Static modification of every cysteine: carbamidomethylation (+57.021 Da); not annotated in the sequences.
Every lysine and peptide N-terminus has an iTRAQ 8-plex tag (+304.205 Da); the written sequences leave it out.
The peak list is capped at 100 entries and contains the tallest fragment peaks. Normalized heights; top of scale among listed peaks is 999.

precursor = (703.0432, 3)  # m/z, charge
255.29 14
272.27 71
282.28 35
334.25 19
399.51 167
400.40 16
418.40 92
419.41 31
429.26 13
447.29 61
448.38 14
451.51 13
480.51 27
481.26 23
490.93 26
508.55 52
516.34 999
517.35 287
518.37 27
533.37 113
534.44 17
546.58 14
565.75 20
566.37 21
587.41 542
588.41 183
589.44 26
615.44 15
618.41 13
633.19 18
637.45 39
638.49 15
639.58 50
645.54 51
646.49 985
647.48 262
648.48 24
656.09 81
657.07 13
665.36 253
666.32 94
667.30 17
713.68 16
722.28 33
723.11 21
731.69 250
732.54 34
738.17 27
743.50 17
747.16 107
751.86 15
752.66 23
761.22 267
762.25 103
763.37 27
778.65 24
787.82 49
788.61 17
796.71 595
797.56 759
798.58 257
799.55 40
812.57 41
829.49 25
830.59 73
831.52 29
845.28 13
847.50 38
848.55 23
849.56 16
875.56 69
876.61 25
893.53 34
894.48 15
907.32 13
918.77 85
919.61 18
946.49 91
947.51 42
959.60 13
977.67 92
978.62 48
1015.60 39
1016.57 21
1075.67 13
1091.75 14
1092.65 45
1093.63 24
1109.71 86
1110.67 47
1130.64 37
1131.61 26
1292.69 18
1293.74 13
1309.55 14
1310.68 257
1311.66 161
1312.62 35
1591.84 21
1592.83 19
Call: IDIPSFDW[Dioxidation]PIAPFPR
Probability: 90%
Mods: dioxidation on W8; Precursor mass error: -0.7 ppm; Share of listed intensity explained: 76%; From protein: 4-aminobutyrate aminotransferase, mitochondrial (Abat, P50554); Residues: 236-250; Neutral mass: 2106.108 Da; Order not shown by the fragments: P4-S5, P9-I10, P12-F13, P14-R15
Peak labels:
272.27 → y(2)
399.51 → y(7)^2+
418.40 → b(1)
508.55 → y(8)^2+
516.34 → y(4)
517.35 → y(4) isotope
533.37 → b(2)
534.44 → b(2) isotope
587.41 → y(5)
588.41 → y(5) isotope
639.58 → y(10)^2+
646.49 → b(3)
647.48 → b(3) isotope
656.09 → b(8)^2+
731.69 → y(12)^2+
761.22 → b(10)^2+
796.71 → b(11)^2+
797.56 → y(7)
798.58 → y(7) isotope
812.57 → b(5)-18
830.59 → b(5)
831.52 → b(5) isotope
918.77 → b(13)^2+
977.67 → b(6)
978.62 → b(6) isotope
1015.60 → y(8)
1016.57 → y(8) isotope
1092.65 → b(7)
1093.63 → b(7) isotope
1130.64 → y(9)
1131.61 → y(9) isotope
1310.68 → b(8)
1311.66 → b(8) isotope
1591.84 → b(11)
1592.83 → b(11) isotope

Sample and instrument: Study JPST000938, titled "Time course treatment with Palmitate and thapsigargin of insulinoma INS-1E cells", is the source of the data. The sample analysed here came from Rattus rattus. Conditions of this sample: material: INS-1E insulinoma cells; strain: INS-1E. Proteolysis: trypsin. Tandem mass spectra were obtained on LTQ Orbitrap Velos by means of CID fragmentation. The fragment scans are low resolution (about ±0.5 m/z).